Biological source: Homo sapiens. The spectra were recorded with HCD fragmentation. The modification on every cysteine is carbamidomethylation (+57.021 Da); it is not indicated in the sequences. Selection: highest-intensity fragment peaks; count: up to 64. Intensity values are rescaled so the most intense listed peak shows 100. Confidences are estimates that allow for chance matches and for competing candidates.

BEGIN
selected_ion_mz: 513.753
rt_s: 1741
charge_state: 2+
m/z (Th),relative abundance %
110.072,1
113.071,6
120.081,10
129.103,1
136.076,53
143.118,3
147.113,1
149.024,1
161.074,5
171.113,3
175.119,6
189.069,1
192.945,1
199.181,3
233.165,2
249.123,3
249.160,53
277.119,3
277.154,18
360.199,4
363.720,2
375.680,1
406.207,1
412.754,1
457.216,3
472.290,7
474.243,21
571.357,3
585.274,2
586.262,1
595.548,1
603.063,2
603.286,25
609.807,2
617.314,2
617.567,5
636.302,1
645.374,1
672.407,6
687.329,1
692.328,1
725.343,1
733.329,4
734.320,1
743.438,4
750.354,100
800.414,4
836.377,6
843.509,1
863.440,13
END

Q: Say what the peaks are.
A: 120.081 (immonium F), 136.076 (immonium Y), 175.119 (y1), 249.123 (FE-CO internal), 249.160 (a2), 277.119 (FE internal), 277.154 (b2), 360.199 (y3), 375.680 (y6²⁺), 457.216 (y4-NH3), 474.243 (y4), 585.274 (y5-H2O), 586.262 (y5-NH3), 603.286 (y5), 733.329 (y6-NH3), 750.354 (y6), 863.440 (y7)

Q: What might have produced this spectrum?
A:
1) YLFENGQR: 99%

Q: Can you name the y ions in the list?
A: y1, y3, y4, y5, y6 and y7.